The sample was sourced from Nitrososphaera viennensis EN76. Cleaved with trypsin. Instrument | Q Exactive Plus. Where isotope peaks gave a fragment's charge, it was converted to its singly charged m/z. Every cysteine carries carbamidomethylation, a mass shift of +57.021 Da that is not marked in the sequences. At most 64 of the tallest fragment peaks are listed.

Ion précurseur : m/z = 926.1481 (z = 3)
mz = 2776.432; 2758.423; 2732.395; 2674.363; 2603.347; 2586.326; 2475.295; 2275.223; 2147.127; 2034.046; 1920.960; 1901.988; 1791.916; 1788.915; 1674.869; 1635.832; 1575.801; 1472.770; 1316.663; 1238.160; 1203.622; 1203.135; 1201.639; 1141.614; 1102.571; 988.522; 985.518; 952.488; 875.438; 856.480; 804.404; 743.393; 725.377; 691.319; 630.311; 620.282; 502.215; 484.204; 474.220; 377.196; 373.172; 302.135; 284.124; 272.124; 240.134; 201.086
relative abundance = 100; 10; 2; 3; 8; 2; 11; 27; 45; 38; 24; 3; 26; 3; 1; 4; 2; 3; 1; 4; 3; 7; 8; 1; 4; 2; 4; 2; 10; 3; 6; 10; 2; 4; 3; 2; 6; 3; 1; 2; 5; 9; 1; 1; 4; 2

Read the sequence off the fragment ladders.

The neutral mass calculated from the precursor m/z 926.1481 and charge 3+ is 2775.422 Da.

Start at 19.018 (water plus a proton) and follow the y series from the C-terminus:
y? 377.196: +358.178 = a gap, not read here
y? 620.282: +243.086 = possibly D + Q, or E + N, or G + W (order not shown)
y? 691.319: +71.037 = A
y? 804.404: +113.085 = L/I
y? 875.438: +71.034 = A
y? 988.522: +113.084 = L/I
y? 1102.571: +114.049 = N
y? 1201.639: +99.068 = V
y? 1316.663: +115.024 = D
y? 1472.770: +156.107 = R
y? 1635.832: +163.062 = Y
y? 1791.916: +156.084 = possibly R, or G + V (order not shown)
y? 1920.960: +129.044 = E
y? 2034.046: +113.086 = L/I
y? 2147.127: +113.081 = L/I
y? 2275.223: +128.096 = K
y? 2475.295: +200.072 = possibly A + E (order not shown)
Step from the final y ion to the whole peptide (MH+): 301.13 = a gap, not read here

b series from the N-terminal end, starting value H+ (1.007):
b? 302.135: +301.128 = a gap, not read here
b? 373.172: +71.037 = A
b? 502.215: +129.043 = E
b? 630.311: +128.096 = K
b? 743.393: +113.082 = L/I
b? 856.480: +113.087 = L/I
b? 985.518: +129.038 = E
b? 1141.614: +156.096 = possibly R, or G + V (order not shown)
b? 1575.801: +434.187 = a gap, not read here
b? 1674.869: +99.068 = V
b? 1788.915: +114.046 = N
b? 1901.988: +113.073 = L/I

Sequence with mass gaps: <301.128>AEKLLE<156.096>YRDVNLALA<243.086><358.178>. I and L are not distinguished.

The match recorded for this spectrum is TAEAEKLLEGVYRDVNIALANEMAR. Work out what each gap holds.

- TAE: calculated 301.127, observed 301.128
- GV: calculated 156.090, observed 156.096
- NE: calculated 243.086, observed 243.086
- MAR: calculated 358.179, observed 358.178
The peptide's calculated mass is 2775.423 Da.

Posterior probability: 0.99
Labelled peaks: {"201.086": "int. AE", "272.124": "int. AEA", "284.124": "b3-H2O", "302.135": "b3", "373.172": "b4", "377.196": "y3", "474.220": "a5", "484.204": "b5-H2O", "502.215": "b5", "620.282": "y5", "630.311": "b6", "691.319": "y6", "725.377": "b7-H2O", "743.393": "b7", "804.404": "y7", "856.480": "b8", "875.438": "y8", "985.518": "b9", "988.522": "y9", "1102.571": "y10", "1141.614": "b11", "1201.639": "y11", "1238.160": "y22 2+", "1316.663": "y12", "1472.770": "y13", "1575.801": "b14", "1635.832": "y14", "1674.869": "b15", "1788.915": "b16", "1791.916": "y16", "1901.988": "b17", "1920.960": "y17", "2034.046": "y18", "2147.127": "y19", "2275.223": "y20", "2475.295": "y22", "2586.326": "y23-H2O", "2776.432": "precursor"}